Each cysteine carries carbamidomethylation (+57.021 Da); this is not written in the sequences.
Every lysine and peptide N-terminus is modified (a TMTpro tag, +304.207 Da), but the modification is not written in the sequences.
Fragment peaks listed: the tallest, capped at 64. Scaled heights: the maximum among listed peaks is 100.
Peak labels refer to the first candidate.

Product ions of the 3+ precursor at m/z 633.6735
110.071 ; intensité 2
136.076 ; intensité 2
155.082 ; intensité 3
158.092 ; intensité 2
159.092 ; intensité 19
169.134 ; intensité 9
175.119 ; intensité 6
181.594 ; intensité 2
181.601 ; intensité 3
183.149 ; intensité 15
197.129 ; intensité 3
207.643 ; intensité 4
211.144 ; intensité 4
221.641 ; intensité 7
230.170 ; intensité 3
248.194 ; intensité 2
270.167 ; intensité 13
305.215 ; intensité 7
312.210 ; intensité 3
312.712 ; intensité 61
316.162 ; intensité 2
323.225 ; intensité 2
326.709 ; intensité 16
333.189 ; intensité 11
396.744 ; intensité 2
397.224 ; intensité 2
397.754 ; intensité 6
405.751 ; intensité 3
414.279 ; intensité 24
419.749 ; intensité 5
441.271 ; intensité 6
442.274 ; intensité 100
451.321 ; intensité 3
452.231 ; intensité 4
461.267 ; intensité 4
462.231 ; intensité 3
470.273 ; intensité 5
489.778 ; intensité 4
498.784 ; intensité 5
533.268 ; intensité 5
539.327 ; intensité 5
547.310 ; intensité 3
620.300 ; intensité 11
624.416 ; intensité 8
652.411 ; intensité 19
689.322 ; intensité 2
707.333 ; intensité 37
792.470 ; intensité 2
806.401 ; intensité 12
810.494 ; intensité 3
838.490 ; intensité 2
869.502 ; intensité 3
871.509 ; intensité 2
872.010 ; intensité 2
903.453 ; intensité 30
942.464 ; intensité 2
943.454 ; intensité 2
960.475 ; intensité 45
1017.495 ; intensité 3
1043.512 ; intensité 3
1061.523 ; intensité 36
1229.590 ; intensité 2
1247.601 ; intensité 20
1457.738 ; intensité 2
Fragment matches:
y1+	175.119
y3+	333.189
y4+	462.231
y5+	533.268
y6+	620.300
y7+	707.333
y8+	806.401
y9+	903.453
y9++	452.231
y10+	960.475
y11+	1061.523
y12+	1247.601
y14+	1457.738
b1+	442.274
b1++	221.641
b2+	539.327
b2++	270.167
b3+	652.411
b3++	326.709
b4+	838.490
b4++	419.749
b5++	470.273
b6++	498.784
b7++	547.310
y1-NH3+	158.092
y3-NH3+	316.162
y7-H2O+	689.322
y10-H2O+	942.464
y10-NH3+	943.454
y11-H2O+	1043.512
y12-H2O+	1229.590
b5-H2O++	461.267
b6-H2O++	489.778
a1+	414.279
a3+	624.416
a4+	810.494
int. GP	155.082
int. PV-CO	169.134
int. PL-CO	183.149
int. PV	197.129
int. PL	211.144
int. PLW	397.224
immonium H	110.071
immonium W	159.092
intact tag	305.215
Candidates:
* HPLWTGPVSSAEGTR (confidence 99%)
Chemical formula: C78[13C]7H132N22[15N]2O25; Calculated monoisotopic mass: 1897.9971 Da; Precursor error: +0.8 ppm; Intensity explained: 82%; Backbone bonds with an ion: 13 of 14; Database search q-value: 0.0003; Source protein: Carbonic anhydrase 5A, mitochondrial (Ca5a, P23589); Residues: 43-57; Observed mass: 1897.999 Da; Order taken from the database: G13-T14

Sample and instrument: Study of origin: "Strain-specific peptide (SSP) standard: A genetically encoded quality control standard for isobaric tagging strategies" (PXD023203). The sample was prepared from Mus musculus. The digest was prepared with trypsin. Mass spectrometer: Orbitrap Eclipse. Fragmentation method: HCD.